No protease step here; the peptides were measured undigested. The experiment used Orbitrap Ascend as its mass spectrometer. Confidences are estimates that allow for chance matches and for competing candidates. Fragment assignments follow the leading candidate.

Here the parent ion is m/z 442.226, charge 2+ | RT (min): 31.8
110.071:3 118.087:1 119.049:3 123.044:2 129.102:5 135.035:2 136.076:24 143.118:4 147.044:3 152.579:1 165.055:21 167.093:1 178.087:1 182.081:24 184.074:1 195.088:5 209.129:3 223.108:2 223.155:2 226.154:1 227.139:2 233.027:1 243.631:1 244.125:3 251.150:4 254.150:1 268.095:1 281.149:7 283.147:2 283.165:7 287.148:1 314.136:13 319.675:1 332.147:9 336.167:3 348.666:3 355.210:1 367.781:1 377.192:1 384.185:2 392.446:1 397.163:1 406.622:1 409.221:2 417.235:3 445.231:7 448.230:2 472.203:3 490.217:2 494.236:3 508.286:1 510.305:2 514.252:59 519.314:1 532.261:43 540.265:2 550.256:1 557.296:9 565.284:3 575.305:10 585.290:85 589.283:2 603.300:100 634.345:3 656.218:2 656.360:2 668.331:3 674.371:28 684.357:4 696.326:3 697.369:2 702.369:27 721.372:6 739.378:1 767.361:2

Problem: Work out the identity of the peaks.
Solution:
y1 +Y: 182.081
y2 +V: 281.149
b2 +HG: 195.088
b3 +H: 332.147
b4 +L: 445.231
b5 +S: 532.261
b6 +A: 603.300
b7 +V: 702.369
b3-H2O: 314.136
b5-H2O: 514.252
b6-H2O: 585.290
b7-H2O: 684.357
a2: 167.093
a4: 417.235
a6: 575.305
a7: 674.371
HL-CO internal: 223.155
HL internal: 251.150
HLSA internal: 409.221
immonium H: 110.071
immonium Y: 136.076

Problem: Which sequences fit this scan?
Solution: HGHLSAVY
Confidence in the match: 0.99

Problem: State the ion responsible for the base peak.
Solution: The signal at m/z 603.300 corresponds to b6, namely the first 6 residues (HGHLSA), charge 1+.

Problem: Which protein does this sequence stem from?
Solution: Pleiotropic regulator 1 (PLRG1, O43660), residues 285 to 292.

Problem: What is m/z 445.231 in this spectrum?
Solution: Identity of m/z 445.231: b4 - the first 4 residues (HGHL), charge 1+.

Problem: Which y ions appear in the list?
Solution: y1 and y2.